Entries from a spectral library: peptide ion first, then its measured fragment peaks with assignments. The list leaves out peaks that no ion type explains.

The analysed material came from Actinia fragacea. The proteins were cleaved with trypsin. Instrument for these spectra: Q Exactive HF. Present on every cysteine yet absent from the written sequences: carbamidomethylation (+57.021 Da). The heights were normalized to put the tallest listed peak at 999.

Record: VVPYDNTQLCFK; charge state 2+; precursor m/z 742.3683
120.081  427 (immonium F)
129.102  268 (y1-H2O)
130.086  155 (y1-NH3)
136.075  479 (immonium Y)
147.113  171 (y1)
171.149  669 (a2)
199.143  236 (b2)
216.098  101 (int. NT)
233.127  999 (int. PY-CO)
261.123  286 (int. PY)
294.180  266 (y2)
376.148  395 (int. PYD)
454.209  401 (y3)
567.292  213 (y4)
634.784  174 (y10-NH3++)
643.297  815 (y10++)
643.796  836 (y10++ 13C)
719.293  108 (int. PYDNTQ)
910.434  285 (y7)
1025.470  959 (y8)
1188.529  655 (y9)
1285.581  662 (y10)
Confidence: 0.99

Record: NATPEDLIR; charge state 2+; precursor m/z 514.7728
102.055  123 (immonium E)
158.092  273 (a2)
169.060  88 (b2-NH3)
175.118  246 (y1)
186.086  250 (b2)
269.122  53 (b3-H2O)
270.108  36 (b3-NH3)
287.133  72 (b3)
288.201  43 (y2)
371.707  239 (y6++)
401.285  107 (y3)
413.224  39 (y7-H2O++)
645.352  160 (y5)
742.405  999 (y6)
843.456  191 (y7)
Confidence: 0.99

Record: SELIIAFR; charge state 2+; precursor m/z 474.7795
120.080  757 (immonium F)
157.133  361 (int. IA-CO)
175.118  587 (y1)
185.127  188 (int. IA)
189.086  460 (a2)
217.081  999 (b2)
322.184  203 (y2)
330.164  377 (b3)
376.196  167 (y3-NH3)
393.223  220 (y3)
506.304  815 (y4)
619.390  736 (y5)
732.470  768 (y6)
Confidence: 0.99

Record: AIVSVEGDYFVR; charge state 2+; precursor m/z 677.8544
102.055  18 (immonium E)
120.080  41 (immonium F)
136.075  51 (immonium Y)
157.133  776 (a2)
159.112  184 (int. VS-CO)
169.096  28 (int. VS-H2O)
175.118  181 (y1)
185.128  936 (b2)
185.164  36 (int. IV-CO)
187.107  188 (int. VS)
201.123  46 (int. VE-CO)
213.159  20 (int. IV)
229.117  37 (int. VE)
257.159  28 (y2-NH3)
268.164  123 (int. VSV-H2O)
274.186  47 (y2)
284.195  151 (b3)
286.175  19 (int. VSV)
311.137  18 (int. YF)
316.148  24 (int. SVE)
353.216  253 (b4-H2O)
371.227  92 (b4)
421.253  49 (y3)
452.284  44 (b5-H2O)
584.315  394 (y4)
699.340  64 (y5)
756.362  580 (y6)
867.388  50 (y7-H2O)
885.405  871 (y7)
984.472  303 (y8)
1053.495  39 (y9-H2O)
1071.504  999 (y9)
1152.557  23 (y10-H2O)
1170.572  368 (y10)
Confidence: 0.99

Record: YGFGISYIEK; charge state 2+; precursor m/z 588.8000
102.055  136 (immonium E)
120.081  879 (immonium F)
129.102  243 (y1-H2O)
130.086  91 (y1-NH3)
136.075  999 (immonium Y)
143.118  63 (int. GI-CO)
147.112  223 (y1)
171.112  41 (int. GI)
177.101  53 (int. GF-CO)
193.097  138 (a2)
201.123  76 (int. IS)
205.097  74 (int. GF)
221.091  281 (b2)
243.133  49 (int. IE)
251.101  47 (int. SY)
258.143  101 (y2-H2O)
276.154  130 (y2)
364.185  74 (int. ISY)
389.237  94 (y3)
552.301  79 (y4)
639.332  274 (y5)
752.414  67 (y6)
809.435  320 (y7)
956.505  110 (y8)
1013.521  183 (y9)
Confidence: 0.99